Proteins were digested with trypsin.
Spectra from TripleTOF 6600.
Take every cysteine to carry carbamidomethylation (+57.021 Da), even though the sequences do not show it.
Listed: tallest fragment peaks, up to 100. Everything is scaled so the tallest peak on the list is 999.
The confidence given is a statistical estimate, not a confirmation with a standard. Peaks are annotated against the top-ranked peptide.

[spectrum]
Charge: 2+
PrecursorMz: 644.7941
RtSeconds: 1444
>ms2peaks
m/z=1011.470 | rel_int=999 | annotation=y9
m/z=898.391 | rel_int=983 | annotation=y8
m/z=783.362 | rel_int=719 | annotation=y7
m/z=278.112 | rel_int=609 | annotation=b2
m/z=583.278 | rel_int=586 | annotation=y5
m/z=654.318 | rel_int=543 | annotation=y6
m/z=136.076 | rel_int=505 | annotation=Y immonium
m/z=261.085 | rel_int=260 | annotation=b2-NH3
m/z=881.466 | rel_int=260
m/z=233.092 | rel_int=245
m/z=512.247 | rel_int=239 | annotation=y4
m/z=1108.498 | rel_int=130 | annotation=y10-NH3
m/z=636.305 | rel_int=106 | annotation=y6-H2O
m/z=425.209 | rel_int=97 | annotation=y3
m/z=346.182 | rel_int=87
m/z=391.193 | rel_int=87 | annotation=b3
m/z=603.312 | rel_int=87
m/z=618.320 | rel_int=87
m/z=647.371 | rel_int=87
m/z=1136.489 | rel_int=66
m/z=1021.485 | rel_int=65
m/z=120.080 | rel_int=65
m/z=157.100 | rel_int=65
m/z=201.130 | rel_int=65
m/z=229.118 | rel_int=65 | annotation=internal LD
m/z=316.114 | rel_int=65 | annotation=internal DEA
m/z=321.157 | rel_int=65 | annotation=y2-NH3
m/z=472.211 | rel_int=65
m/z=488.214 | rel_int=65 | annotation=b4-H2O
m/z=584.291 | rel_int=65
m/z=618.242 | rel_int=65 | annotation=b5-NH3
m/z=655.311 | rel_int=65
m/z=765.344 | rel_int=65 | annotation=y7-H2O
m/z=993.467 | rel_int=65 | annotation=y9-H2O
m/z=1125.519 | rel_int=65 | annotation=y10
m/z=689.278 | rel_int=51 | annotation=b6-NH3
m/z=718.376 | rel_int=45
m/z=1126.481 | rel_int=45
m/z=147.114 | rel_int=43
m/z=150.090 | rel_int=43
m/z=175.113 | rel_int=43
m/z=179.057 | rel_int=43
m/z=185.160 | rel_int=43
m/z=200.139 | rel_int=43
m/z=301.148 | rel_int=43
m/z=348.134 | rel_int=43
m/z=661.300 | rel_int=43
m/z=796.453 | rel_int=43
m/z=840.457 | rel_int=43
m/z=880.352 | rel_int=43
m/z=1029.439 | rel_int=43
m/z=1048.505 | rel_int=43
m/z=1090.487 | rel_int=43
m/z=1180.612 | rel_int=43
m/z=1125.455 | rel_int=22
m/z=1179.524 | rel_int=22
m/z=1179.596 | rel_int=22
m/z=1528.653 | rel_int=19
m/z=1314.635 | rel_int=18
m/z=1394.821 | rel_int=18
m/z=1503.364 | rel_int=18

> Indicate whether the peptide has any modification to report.
No, none.

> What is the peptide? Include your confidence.
YNLDEAASSYR
Posterior probability: 0.99

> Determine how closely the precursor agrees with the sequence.
The theoretical value, m/z 644.7938, yields a relative error of +0.4 ppm.

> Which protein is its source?
1,4-alpha-glucan-branching enzyme 1, chloroplastic/amyloplastic (LOC101501037, A0A1S2XT52), residues 109 to 119.

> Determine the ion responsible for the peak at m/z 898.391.
The peak at m/z 898.391 is the ion y8, which here means the last 8 residues (DEAASSYR), charge 1+.